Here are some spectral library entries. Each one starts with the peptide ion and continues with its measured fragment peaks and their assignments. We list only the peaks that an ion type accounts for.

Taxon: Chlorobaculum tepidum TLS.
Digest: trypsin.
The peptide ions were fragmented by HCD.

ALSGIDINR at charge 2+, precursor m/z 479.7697
185.128	28	b2
201.123	4	int LS
272.135	8	y2-NH3
286.138	3	int GID
289.160	4	y2
373.172	4	int SGID
402.246	21	y3
517.272	34	y4
630.358	6	y5
687.379	18	y6
774.410	100	y7
Assignment confidence: 0.99

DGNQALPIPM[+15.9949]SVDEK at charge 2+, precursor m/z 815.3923
276.155	14	y2
287.098	24	b3
334.140	19	int M[+15.9949]SV
391.183	13	y3
398.131	9	b4-NH3
469.167	27	b5-NH3
486.193	31	b5
546.223	11	int PM[+15.9949]SVD
577.285	16	y5
582.251	15	b6-NH3
599.278	13	b6
757.371	92	y7-CH4SO
821.370	100	y7
934.453	9	y8
967.507	43	y9-CH4SO
1031.507	50	y9
Assignment confidence: 0.99